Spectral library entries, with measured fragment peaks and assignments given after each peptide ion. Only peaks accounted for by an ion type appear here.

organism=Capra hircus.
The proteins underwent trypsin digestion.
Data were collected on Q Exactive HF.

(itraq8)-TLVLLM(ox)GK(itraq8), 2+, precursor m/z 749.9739
305.209 26 whole tag
406.257 57 b1
451.317 18 y1
491.347 15 a2
501.330 30 b2-H2O
508.335 38 y2
519.340 83 b2
590.414 33 a3
591.372 34 y3-CH4SO
600.399 14 b3-H2O
618.409 100 b3
655.369 9 y3
704.457 32 y4-CH4SO
713.481 7 b4-H2O
717.970 22 parent-CH4SO++
731.492 78 b4
816.584 7 a5
817.540 31 y5-CH4SO
844.577 25 b5
916.610 11 y6-CH4SO
1029.693 14 y7-CH4SO
ID confidence: 99%

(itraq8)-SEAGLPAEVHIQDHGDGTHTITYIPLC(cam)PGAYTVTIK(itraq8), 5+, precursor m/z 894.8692
110.071 50 imm H
133.043 55 imm C(cam)
136.076 50 imm Y
155.082 50 internal PG
183.149 30 internal LP-CO
211.144 39 internal LP
226.119 56 internal PGA
315.112 23 internal C(cam)PG
371.174 40 internal PLC(cam)
389.179 15 internal PGAY
451.315 100 y1
521.282 14 b2
564.400 45 y2
648.348 32 b10++
665.446 91 y3
704.888 12 b11++
752.702 22 b19+++
762.426 51 b5
764.519 37 y4
786.387 46 b20+++
824.080 23 b21+++
826.428 15 b13++
857.765 34 b22+++
865.564 35 y5
912.111 27 b23+++
949.810 19 b24+++
980.997 23 b16++
1028.623 13 y6
1051.016 14 b18-H2O++
1059.567 27 b8
1060.020 13 b18++
1128.537 13 b19++
1158.621 24 b9
1253.728 13 y9
ID confidence: 99%

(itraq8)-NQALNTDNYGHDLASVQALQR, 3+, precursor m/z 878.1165
101.072 8 imm Q
110.071 100 imm H
136.076 28 imm Y
158.093 6 y1-NH3
167.093 15 internal GH-CO
175.119 28 y1
195.088 12 internal GH
253.094 24 internal HD
286.151 9 y2-NH3
303.179 6 y2
310.114 14 internal GHD
366.179 5 internal HDL
386.206 7 internal ASVQ
391.258 6 a1
416.262 8 y3
419.253 38 b1
487.300 9 y4
519.313 7 a2
547.312 35 b2
590.356 8 a3
598.332 6 y5-NH3
601.330 8 b3-NH3
615.358 15 y5
618.347 44 b3
714.420 13 y6
731.433 33 b4
801.462 35 y7
815.374 5 b12-H2O++
824.385 7 b12++
824.882 10 b12++ 13C
845.482 15 b5
872.496 46 y8
951.471 5 y17++
985.584 46 y9
1044.529 5 b7-NH3
1061.549 16 b7
1100.609 51 y10
1175.592 10 b8
1237.659 8 y11
1294.695 21 y12
1395.676 6 b10
ID confidence: 99%

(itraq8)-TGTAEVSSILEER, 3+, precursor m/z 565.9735
102.055 65 imm E
158.093 17 y1-NH3
173.093 7 internal TA
173.128 18 internal SI-CO
175.119 62 y1
183.113 11 internal SI-H2O
187.108 5 internal VS
201.087 17 internal AE
201.124 16 internal SI
215.140 6 internal LE-CO
243.135 10 internal LE
287.134 12 y2-NH3
304.162 55 y2
305.210 13 whole tag
373.703 5 y6++
406.257 22 b1
416.180 5 y3-NH3
433.204 29 y3
445.264 6 b2-H2O
463.279 27 b2
529.264 7 y4-NH3
536.329 10 a3
564.326 46 b3
607.369 13 a4
617.352 15 b4-H2O
635.364 66 b4
659.373 20 y5
736.413 19 a5
746.402 45 y6
764.406 100 b5
815.430 6 y7-H2O
833.436 70 y7
863.474 7 b6
932.504 21 y8
1019.526 6 b8-H2O
ID confidence: 99%

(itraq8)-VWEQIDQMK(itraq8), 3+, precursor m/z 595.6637
101.071 30 imm Q
102.055 22 imm E
104.053 11 imm M
159.091 24 imm W
305.208 24 whole tag
316.129 9 internal WE
376.284 14 a1
404.277 100 b1
451.315 49 y1
562.360 8 a2
582.354 20 y2
590.353 30 b2
691.401 3 a3
692.401 5 y3-H2O
693.388 10 y3-NH3
719.399 27 b3
819.455 6 a4
825.439 8 y4
847.454 25 b4
ID confidence: 99%